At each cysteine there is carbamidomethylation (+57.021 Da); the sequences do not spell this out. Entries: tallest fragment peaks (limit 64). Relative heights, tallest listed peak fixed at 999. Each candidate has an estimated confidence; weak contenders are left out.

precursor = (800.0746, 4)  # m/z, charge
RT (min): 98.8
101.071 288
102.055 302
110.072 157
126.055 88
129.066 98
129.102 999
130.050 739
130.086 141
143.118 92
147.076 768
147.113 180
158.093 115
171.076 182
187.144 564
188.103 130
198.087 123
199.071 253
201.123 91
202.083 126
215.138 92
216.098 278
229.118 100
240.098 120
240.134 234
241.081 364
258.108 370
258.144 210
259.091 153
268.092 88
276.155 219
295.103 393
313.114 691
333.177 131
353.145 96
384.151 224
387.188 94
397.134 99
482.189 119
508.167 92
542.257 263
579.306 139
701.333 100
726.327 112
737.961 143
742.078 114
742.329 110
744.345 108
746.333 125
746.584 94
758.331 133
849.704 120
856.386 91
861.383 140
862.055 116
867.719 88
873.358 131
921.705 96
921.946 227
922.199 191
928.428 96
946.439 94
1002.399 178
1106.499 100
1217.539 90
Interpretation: QSNAS[Phospho]SDVEVEEKETS[Phospho]VSKEDTDHEEK selected as M+1
ID confidence: long shot, 20%
Next best: QSNAS[Phospho]S[Phospho]DVEVEEKETSVSKEDTDHEEK selected as M+1 - long shot, 15%; QSNASS[Phospho]DVEVEEKETS[Phospho]VSKEDTDHEEK selected as M+1 - long shot, 15%; QSNAS[Phospho]SDVEVEEKET[Phospho]SVSKEDTDHEEK selected as M+1 - long shot, 10%; another sequence or form - toss-up, 40%
Peaks accounted for (top candidate): a1 at 101.071, imm E at 102.055, imm H at 110.072, y1-H2O at 129.102, y1-NH3 at 130.086, y1 at 147.113, a2 at 188.103, b2-H2O at 198.087, b2-NH3 at 199.071, b2 at 216.098, y2-H2O at 258.144, y2 at 276.155, b3-NH3 at 313.114, b4-NH3 at 384.151, y3-H2O at 387.188, y4 at 542.257, y6 at 758.331, y7 at 873.358, y8 at 1002.399

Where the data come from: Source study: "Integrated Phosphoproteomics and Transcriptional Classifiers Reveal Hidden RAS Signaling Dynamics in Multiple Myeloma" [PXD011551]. Sampled organism(s): Homo sapiens. Sample details: health: multiple myeloma; strain: AMO-1; extract: phosphopeptide enrichment (Fe3+-IMAC). Cleaved with trypsin. Instrument used: Q Exactive Plus. Fragmentation used: HCD.